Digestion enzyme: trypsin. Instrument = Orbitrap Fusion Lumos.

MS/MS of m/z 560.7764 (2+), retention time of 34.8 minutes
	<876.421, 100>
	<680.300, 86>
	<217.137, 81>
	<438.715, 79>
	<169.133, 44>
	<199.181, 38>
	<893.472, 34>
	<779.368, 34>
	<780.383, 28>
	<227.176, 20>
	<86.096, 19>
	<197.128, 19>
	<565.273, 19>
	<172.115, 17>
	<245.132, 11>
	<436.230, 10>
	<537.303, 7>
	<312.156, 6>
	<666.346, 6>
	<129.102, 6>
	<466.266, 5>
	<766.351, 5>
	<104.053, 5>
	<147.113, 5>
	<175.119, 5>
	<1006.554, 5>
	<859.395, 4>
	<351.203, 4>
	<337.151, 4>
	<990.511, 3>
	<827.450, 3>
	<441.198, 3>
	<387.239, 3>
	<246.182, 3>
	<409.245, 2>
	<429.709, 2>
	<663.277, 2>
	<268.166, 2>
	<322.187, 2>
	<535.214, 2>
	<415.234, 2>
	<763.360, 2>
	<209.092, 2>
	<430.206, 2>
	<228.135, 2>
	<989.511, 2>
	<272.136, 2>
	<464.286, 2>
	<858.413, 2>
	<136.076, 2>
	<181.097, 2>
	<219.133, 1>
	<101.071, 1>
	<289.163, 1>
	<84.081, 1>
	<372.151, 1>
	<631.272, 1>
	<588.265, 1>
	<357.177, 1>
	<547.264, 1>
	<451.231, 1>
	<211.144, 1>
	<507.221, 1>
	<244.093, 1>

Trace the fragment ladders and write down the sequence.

The neutral mass is 1119.538 Da for the 2+ precursor at m/z 560.7764.

y ions, from the C-terminus, starting at water plus a proton (19.018):
y1 175.119: +156.101 = R
y2 289.163: +114.044 = N
y3 436.230: +147.067 = F
y4 565.273: +129.043 = E
y5 680.300: +115.027 = D
y6 779.368: +99.068 = V
y7 876.421: +97.053 = P
y8 989.511: +113.090 = L/I
From the final y ion to the whole peptide (MH+): 131.03 = M

Record: peptide MIPVDEFNR, matched; mass 1119.538 Da, calculated. Note that the steps do not separate L from I.

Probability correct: 99%
Peak identities:
86.096	L/I immonium
104.053	M immonium
169.133	int(PV-CO)
175.119	y(1)
197.128	int(PV)
211.144	int(IP)
217.137	a(2)
245.132	b(2)
272.136	y(2)-NH3
289.163	y(2)
312.156	int(PVD)
429.709	y(7)-H2O++
430.206	y(7)-NH3++
436.230	y(3)
438.715	y(7)++
441.198	int(PVDE)
547.264	y(4)-H2O
565.273	y(4)
588.265	int(PVDEF)
663.277	y(5)-NH3
680.300	y(5)
779.368	y(6)
858.413	y(7)-H2O
859.395	y(7)-NH3
876.421	y(7)
989.511	y(8)